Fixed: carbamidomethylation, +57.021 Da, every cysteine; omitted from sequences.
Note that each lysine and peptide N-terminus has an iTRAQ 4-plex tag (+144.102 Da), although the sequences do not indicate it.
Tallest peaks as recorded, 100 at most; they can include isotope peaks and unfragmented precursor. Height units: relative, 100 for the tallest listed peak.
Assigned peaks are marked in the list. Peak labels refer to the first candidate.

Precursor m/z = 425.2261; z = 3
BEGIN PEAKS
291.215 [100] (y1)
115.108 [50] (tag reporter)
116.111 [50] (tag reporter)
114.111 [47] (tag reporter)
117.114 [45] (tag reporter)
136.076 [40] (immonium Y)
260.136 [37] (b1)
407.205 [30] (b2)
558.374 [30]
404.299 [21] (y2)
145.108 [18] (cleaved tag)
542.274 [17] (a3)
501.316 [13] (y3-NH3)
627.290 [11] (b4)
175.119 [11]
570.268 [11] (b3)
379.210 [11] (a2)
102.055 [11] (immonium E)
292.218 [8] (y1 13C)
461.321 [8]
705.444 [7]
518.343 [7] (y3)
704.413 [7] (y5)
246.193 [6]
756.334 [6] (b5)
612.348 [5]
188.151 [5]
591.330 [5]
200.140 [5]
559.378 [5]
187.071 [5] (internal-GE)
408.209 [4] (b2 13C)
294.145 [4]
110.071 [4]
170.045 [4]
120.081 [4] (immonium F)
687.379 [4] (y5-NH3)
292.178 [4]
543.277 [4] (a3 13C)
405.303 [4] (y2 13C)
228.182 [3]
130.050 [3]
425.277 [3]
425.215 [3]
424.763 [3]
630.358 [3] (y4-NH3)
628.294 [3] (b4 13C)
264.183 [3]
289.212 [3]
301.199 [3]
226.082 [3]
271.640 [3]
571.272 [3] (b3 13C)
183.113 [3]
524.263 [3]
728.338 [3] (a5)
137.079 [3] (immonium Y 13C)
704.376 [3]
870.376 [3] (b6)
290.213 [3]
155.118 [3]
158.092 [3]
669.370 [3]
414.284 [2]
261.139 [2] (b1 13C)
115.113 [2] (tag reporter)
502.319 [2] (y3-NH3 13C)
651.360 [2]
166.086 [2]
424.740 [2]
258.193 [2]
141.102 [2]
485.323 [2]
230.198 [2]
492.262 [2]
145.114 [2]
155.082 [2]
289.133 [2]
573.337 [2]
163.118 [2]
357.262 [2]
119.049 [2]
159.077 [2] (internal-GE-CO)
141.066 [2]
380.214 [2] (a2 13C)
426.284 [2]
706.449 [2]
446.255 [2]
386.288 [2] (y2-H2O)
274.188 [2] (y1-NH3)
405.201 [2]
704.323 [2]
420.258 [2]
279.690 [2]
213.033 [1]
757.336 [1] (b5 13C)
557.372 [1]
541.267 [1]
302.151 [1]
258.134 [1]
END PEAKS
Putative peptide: DFYGENIK, probability 0.99
PTMs: only the fixed ones | Precursor neutral mass: 1272.656 Da | Order taken from the database: none

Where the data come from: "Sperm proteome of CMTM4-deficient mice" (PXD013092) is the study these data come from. Organism: Mus musculus. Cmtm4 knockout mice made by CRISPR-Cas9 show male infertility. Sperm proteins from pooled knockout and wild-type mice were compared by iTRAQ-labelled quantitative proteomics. Sample details: material: sperm; itraq mix: Cmtm4 knockout and wild type. The protease used was trypsin. Data were collected on Q Exactive.